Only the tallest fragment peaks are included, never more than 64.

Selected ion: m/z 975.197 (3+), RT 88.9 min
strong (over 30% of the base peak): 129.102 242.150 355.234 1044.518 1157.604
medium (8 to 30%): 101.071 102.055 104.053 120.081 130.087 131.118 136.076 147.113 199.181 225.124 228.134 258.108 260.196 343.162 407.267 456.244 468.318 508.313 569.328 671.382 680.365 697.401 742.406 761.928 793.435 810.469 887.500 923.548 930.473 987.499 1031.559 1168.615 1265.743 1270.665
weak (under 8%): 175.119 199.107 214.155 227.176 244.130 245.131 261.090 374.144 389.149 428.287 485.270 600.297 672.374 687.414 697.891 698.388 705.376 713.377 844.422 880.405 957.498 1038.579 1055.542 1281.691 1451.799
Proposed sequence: IQLIENLLDKVNEMIIGGGM(+15.99)AFTFLK (firm)
Modified residues: oxidation on M20
Formula: C133H219N31O38S2
Bond coverage: 13 of 25
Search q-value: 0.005
Measured neutral mass: 2922.569 Da
Fragment annotation: 101.071 (immonium Q), 102.055 (immonium E), 104.053 (immonium M), 120.081 (immonium F), 129.102 (y(1)-H2O), 130.087 (y(1)-NH3), 147.113 (y(1)), 199.181 (internal LI-CO), 214.155 (a(2)), 225.124 (b(2)-NH3), 227.176 (internal LI), 228.134 (internal NL), 242.150 (b(2)), 244.130 (internal DK), 245.131 (internal MI), 260.196 (y(2)), 261.090 (internal EM), 343.162 (internal VNE), 355.234 (b(3)), 407.267 (y(3)), 456.244 (internal NLLD), 468.318 (b(4)), 508.313 (y(4)), 697.401 (b(12)++), 761.928 (b(13)++), 930.473 (y(8)), 987.499 (y(9)), 1044.518 (y(10)), 1157.604 (y(11))

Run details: The digestion used trypsin. Data were collected with HCD fragmentation on Q Exactive Plus.